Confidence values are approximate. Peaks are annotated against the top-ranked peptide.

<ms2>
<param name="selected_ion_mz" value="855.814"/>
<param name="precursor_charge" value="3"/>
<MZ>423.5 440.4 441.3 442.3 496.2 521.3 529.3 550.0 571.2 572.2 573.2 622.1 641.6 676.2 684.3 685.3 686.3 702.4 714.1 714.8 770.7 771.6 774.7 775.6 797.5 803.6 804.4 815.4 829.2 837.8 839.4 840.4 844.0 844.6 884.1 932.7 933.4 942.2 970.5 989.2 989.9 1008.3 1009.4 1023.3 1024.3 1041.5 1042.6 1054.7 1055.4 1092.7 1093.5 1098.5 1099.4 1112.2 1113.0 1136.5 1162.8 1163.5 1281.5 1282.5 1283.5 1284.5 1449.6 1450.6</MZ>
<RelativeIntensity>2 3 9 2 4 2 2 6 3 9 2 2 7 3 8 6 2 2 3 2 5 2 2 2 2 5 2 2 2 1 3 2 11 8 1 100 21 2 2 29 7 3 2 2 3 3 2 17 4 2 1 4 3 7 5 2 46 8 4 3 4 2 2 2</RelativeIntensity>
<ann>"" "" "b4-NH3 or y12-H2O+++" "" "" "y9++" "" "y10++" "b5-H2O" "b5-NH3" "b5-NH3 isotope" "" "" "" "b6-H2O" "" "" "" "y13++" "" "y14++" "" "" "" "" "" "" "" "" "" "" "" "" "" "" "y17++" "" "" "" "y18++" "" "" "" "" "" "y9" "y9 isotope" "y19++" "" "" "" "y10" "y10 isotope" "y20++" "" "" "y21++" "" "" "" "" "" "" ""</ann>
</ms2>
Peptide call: QITDMLPNILSQLGPEGLTQLKR (confidence 90%)
Mods: none
Molecular formula: C112H193N31O35S
Monoisotopic mass: 2564.3996 Da
Share of listed intensity explained: 61%
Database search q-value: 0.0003
Order not fixed by the main ion series: Q1-I2, P7-I9, S11-L13, P15-R23

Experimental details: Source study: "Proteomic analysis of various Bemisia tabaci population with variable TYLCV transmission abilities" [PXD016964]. Sample origin: Bemisia tabaci. The sample: material: whole adult insects; medium: cotton seedlings. The proteins were cleaved with trypsin. MS used: LTQ Orbitrap Velos. The fragment scans are low resolution (about ±0.5 m/z).